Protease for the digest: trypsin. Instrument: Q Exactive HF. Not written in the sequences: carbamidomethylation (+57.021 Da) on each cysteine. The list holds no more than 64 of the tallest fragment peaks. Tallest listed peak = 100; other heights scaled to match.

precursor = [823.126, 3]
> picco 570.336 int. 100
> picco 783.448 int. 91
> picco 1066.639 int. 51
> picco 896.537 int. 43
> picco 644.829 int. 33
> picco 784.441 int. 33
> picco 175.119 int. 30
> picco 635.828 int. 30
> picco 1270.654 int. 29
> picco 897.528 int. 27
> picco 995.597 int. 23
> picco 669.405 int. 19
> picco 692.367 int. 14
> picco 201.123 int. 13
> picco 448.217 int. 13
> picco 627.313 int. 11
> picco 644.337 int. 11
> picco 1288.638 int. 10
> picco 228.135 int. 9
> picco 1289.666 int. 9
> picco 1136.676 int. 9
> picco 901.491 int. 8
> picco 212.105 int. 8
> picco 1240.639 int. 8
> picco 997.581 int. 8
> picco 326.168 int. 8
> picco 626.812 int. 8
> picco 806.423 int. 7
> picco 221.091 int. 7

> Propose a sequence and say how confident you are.
1. YGLNPVGTVGTQTIAVLNVPVAQR (firm)

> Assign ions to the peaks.
y1: 175.119
int. TV: 201.123
int. NP: 212.105
b2: 221.091
int. LN: 228.135
b4: 448.217
y5: 570.336
b6-NH3: 627.313
b6: 644.337
y6: 669.405
y7: 783.448
y8: 896.537
b9: 901.491
y9: 995.597
y10: 1066.639
b13-H2O: 1270.654
b13: 1288.638